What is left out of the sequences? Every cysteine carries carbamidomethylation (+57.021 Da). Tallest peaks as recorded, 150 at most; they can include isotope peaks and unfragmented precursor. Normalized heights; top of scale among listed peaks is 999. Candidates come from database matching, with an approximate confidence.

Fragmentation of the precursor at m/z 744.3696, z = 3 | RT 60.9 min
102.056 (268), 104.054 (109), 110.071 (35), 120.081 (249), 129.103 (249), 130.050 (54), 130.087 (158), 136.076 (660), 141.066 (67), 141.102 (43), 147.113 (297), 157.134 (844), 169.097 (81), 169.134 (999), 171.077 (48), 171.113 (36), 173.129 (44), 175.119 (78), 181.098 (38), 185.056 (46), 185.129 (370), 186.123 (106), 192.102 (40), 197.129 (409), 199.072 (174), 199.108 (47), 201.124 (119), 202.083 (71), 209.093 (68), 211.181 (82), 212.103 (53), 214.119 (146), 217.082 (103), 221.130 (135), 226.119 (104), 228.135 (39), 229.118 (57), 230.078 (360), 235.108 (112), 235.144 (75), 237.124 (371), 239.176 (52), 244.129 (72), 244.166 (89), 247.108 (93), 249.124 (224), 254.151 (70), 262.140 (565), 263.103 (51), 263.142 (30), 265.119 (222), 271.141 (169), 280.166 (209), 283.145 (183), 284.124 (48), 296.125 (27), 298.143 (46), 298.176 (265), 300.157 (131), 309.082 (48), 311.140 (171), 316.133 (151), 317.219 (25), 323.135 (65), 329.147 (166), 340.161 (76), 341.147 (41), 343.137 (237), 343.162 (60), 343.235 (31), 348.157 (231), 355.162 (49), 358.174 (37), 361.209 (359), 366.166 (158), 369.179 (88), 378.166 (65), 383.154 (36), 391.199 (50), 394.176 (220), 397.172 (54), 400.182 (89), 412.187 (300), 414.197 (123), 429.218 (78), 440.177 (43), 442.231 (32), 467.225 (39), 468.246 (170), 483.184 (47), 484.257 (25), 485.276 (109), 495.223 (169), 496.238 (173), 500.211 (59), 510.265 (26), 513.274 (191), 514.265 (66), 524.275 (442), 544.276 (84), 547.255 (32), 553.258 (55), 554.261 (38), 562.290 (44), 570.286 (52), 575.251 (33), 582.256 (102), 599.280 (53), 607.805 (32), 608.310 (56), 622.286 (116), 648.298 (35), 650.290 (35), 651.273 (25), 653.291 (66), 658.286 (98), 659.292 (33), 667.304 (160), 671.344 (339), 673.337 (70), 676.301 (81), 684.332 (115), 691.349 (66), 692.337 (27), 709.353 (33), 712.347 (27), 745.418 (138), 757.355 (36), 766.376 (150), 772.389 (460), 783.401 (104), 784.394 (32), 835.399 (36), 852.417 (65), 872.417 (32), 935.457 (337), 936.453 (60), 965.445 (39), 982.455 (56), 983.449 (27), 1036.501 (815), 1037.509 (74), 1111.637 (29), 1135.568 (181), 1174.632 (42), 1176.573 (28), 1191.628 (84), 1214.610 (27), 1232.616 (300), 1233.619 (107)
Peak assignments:
y1+ 147.113
y2+ 262.140
y3+ 361.209
y4+ 524.275
y5+ 671.344
y6+ 772.389
y7+ 935.457
y8+ 1036.501
y9+ 1135.568
y10+ 1232.616
b2+ 185.129
b3+ 300.157
b4+ 414.197
b5+ 513.274
b6+ 570.286
b7+ 684.332
b8+ 783.401
y1-H2O+ 129.103
y1-NH3+ 130.087
y2-H2O+ 244.129
y10-H2O+ 1214.610
y10-H2O++ 607.805
b4-NH3+ 397.172
b5-NH3+ 496.238
b6-NH3+ 553.258
b7-NH3+ 667.304
b8-NH3+ 766.376
b9-H2O+ 852.417
b10-NH3+ 982.455
a2+ 157.134
a5+ 485.276
internal PV-CO 169.134
internal VT-CO 173.129
internal NV-CO 186.123
internal PV 197.129
internal SE-H2O 199.072
internal VT 201.124
internal DN-CO 202.083
internal NV 214.119
internal SE 217.082
internal TF-CO 221.130
internal ID 229.118
internal DN 230.078
internal YV-CO 235.144
internal TY-CO 237.124
internal TY-H2O 247.108
internal TF 249.124
internal YV 263.142
internal TY 265.119
internal NVG 271.141
internal PVT-H2O 280.166
internal FY-CO 283.145
internal PVT 298.176
internal FY 311.140
internal DNV 329.147
internal IDN 343.162
internal TYT-H2O 348.157
internal GNVS 358.174
internal TYT 366.166
internal YVD 378.166
internal YTF-H2O 394.176
internal YTF 412.187
internal IDNV 442.231
internal PVTYT 562.290
internal YTFY 575.251
internal PVTYTF 709.353
immonium E 102.056
immonium F 120.081
immonium Y 136.076
b6-NH3+ iso1 554.261
y7+ iso1 936.453
y8+ iso1 1037.509
y10+ iso1 1233.619
Best candidate: AIDNVGNVSEPVTYTFYVDK
Match confidence: high
Calculated mass: 2230.0794 Da
Precursor error: +3.4 ppm
Explained intensity: 76%
Backbone bonds with an ion: 17 of 19
From protein: Ig-like domain-containing protein (TPHV1_120073, A0A0B7GQT3)
Position in protein: 301-320
Order taken from the database: A1-I2, S9-E10

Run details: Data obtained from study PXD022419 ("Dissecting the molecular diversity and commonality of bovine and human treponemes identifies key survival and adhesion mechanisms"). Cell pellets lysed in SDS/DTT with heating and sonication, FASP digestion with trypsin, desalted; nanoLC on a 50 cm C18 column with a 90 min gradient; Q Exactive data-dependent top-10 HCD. The digesting enzyme was trypsin. Measured on Q Exactive.